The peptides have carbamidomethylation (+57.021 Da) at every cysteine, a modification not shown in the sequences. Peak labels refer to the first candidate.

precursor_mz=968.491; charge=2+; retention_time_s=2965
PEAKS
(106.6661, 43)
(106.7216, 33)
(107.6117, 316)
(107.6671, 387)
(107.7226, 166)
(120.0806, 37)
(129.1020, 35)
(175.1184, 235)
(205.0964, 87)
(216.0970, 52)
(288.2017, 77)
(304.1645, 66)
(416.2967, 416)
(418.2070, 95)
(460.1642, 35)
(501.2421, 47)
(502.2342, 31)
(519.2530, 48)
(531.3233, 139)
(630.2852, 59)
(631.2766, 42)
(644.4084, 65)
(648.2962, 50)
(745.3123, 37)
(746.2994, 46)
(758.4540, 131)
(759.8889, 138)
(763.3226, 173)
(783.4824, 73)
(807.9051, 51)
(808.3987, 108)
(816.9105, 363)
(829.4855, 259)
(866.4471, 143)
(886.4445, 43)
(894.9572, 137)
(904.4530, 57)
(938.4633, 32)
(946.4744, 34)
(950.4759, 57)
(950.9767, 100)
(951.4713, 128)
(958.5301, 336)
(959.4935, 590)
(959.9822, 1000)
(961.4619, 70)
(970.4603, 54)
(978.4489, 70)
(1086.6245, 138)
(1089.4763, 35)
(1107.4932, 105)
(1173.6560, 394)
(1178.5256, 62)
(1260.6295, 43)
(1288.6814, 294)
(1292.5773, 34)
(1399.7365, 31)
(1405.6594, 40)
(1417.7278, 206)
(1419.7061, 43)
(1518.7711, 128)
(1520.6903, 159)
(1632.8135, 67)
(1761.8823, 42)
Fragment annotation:
- y1 +R, 175.1184
- y2 +L, 288.2017
- y3 +K, 416.2967
- y4 +D, 531.3233
- y5 +I, 644.4084
- y6 +N, 758.4540
- y7 +A, 829.4855
- y8 +E, 958.5301
- y9 +K, 1086.6245
- y10 +S, 1173.6560
- y11 +D, 1288.6814
- y12 +E, 1417.7278
- y13 +T, 1518.7711
- y13^2+, 759.8889
- y14 +N, 1632.8135
- y14^2+, 816.9105
- y15^2+ +V, 866.4471
- y16^2+ +G, 894.9572
- b2 +FG, 205.0964
- b3 +V, 304.1645
- b4 +N, 418.2070
- b5 +T, 519.2530
- b6 +E, 648.2962
- b7 +D, 763.3226
- b9 +SK, 978.4489
- b10 +E, 1107.4932
- b11 +A, 1178.5256
- b12 +N, 1292.5773
- b13 +I, 1405.6594
- b14 +D, 1520.6903
- y14-H2O^2+, 807.9051
- y14-NH3^2+, 808.3987
- y16-NH3^2+, 886.4445
- b5-H2O, 501.2421
- b6-H2O, 630.2852
- b6-NH3, 631.2766
- b7-H2O, 745.3123
- b7-NH3, 746.2994
- b10-H2O, 1089.4763
- precursor-NH3^2+, 959.9822
- NT internal, 216.0970
- NTED internal, 460.1642
- immonium F, 120.0806
Peptide: FGVNTEDSKEANIDKLR (almost certain)
Modifications: none
Calculated mass: 1934.9698 Da
Intensity explained: 73%
Cleavages seen: 16 of 16
Protein match: DNA gyrase subunit B (gyrB, A0A3E4KPK4)
Taxon: Bacteroides intestinalis
Observed mass: 1934.967 Da
Stretches of unproven order: none

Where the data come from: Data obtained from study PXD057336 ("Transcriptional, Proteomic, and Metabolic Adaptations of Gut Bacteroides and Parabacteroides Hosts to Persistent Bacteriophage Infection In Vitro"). The proteins underwent trypsin digestion. Tandem mass spectra were obtained on Orbitrap Exploris 480 by means of HCD fragmentation.